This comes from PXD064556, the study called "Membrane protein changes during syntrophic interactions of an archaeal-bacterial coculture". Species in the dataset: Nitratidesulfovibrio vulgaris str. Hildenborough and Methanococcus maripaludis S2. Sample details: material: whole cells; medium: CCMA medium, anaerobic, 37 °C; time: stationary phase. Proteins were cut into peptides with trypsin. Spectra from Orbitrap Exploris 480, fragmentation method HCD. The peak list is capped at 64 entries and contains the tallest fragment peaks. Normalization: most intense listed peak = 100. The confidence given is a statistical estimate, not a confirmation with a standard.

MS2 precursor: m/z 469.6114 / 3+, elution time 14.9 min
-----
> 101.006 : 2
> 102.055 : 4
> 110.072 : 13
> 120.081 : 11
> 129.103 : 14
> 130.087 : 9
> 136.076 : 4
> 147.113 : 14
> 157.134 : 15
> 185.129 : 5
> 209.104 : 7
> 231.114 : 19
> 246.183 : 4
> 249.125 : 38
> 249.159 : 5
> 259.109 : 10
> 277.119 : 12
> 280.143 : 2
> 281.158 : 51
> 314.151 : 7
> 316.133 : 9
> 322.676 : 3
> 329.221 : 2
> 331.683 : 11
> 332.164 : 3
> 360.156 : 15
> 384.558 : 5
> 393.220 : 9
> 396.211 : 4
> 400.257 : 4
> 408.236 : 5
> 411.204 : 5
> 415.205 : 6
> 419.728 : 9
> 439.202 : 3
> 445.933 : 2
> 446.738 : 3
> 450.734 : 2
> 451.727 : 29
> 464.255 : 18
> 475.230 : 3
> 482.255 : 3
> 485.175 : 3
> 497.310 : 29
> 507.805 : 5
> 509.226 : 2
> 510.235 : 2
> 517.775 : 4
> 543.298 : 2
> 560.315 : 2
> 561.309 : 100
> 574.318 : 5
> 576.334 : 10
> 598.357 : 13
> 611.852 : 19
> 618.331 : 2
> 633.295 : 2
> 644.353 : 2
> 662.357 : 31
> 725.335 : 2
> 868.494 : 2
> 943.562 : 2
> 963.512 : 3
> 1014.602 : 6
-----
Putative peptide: AIAHAIDREGIIK 0.99
Modified residues: none
Theoretical neutral mass: 1405.8041 Da
Precursor mass error: +5.8 ppm
Matched intensity: 22%
Cleavages seen: 8 of 12
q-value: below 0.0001
Protein match: Oligopeptide-binding protein, putative (DVU_2084, Q72AB3)
Position in protein: 324-336
Protein's organism: Nitratidesulfovibrio vulgaris
Fragment assignments: 611.85 = y11++, 157.13 = a2+, 129.10 = y1-H2O+, 147.11 = y1+, 110.07 = immonium H, 576.33 = y10++, 130.09 = y1-NH3+, 1014.60 = y9+, 507.81 = y9++, 185.13 = b2+, 384.56 = y10+++, 574.32 = b11++, 408.24 = y11+++, 517.78 = b10++, 102.06 = immonium E, 943.56 = y8+, 445.93 = y12+++, 280.14 = AHA internal
Likely co-fragmented peptide: EFTPAM[+15.9949]VK [z=2] - 246.18 = y2+, 277.12 = b2+, 393.22 = y3+, 464.26 = y4+, 561.31 = y5+, 662.36 = y6+